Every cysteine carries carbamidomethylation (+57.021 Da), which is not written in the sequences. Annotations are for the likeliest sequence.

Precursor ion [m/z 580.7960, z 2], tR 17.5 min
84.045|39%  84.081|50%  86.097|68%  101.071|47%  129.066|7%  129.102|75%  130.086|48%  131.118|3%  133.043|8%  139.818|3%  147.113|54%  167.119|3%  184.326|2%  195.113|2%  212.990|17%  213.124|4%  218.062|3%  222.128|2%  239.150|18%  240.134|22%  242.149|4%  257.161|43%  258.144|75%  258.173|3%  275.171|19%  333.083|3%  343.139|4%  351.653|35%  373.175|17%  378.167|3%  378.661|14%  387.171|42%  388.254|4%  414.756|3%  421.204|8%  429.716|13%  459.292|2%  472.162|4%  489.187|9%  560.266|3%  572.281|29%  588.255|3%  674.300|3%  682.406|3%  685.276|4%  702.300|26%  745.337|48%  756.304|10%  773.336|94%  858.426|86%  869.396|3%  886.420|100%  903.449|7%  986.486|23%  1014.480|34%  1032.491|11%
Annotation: 886.420 (b8), 773.336 (b7), 858.426 (a8), 258.144 (y2-17), 129.102 (y1-18), 86.097 (immonium L/I), 147.113 (y1), 84.081 (immonium K-17), 130.086 (y1-17), 745.337 (a7), 101.071 (immonium Q), 257.161 (y2-18), 387.171 (b7^2), 84.045 (immonium Q-17), 351.653 (b6^2), 1014.480 (b9), 572.281 (parent-17^2), 702.300 (b6), 986.486 (a9), 275.171 (y2), 378.661 (b7-17^2), 756.304 (b7-17), 489.187 (b4), 133.043 (a1), 472.162 (b4-17), 343.139 (b6-17^2), 242.149 (internal-LQ), 388.254 (y3), 685.276 (b6-17), 414.756 (y7^2), 869.396 (b8-17), 378.167 (b7-18^2), 333.083 (b3), 588.255 (b5), 674.300 (a6), 218.062 (b2), 459.292 (y4)
Interpretation: CGDRVNALQK
Probability correct: 0.99
Molecular formula: C46H81N17O16S
Theoretical neutral mass: 1159.5768 Da
Precursor error: +0.6 ppm
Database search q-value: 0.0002
Organism: Dreissena polymorpha
Residues whose order the peaks leave open: C1-G2

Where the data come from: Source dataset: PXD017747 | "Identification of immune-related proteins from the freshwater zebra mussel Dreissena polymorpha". Source species: Dreissena polymorpha. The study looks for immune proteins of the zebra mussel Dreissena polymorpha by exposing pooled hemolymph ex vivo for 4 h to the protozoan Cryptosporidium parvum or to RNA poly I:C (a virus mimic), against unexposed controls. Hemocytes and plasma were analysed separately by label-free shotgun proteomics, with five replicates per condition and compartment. The peptides result from digestion with trypsin. Tandem mass spectra were obtained on Q Exactive HF.